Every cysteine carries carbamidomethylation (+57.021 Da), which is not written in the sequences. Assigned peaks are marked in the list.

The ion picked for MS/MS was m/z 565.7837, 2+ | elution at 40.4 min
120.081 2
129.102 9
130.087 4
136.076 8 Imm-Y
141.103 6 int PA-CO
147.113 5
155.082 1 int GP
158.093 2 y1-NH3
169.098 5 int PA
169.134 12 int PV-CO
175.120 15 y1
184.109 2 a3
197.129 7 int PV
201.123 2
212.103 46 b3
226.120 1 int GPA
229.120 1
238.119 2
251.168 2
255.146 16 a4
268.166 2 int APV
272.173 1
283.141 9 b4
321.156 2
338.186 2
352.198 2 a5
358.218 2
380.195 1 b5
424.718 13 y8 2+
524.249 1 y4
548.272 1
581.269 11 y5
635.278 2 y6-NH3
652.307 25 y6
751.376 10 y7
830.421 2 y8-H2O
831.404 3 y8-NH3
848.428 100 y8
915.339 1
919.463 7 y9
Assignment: GGPAPVAGGYER
Posterior probability: 98%
Mods: none
Formula: C49H75N15O16
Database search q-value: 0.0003
Precursor neutral mass: 1129.553 Da
Stretches of unproven order: G1-P3, G9-E11

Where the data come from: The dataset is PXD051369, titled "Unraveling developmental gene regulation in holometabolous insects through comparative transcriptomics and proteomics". Sample: Bombyx mori. Proteins were cut into peptides with trypsin. Setup: Orbitrap Exploris 480, HCD.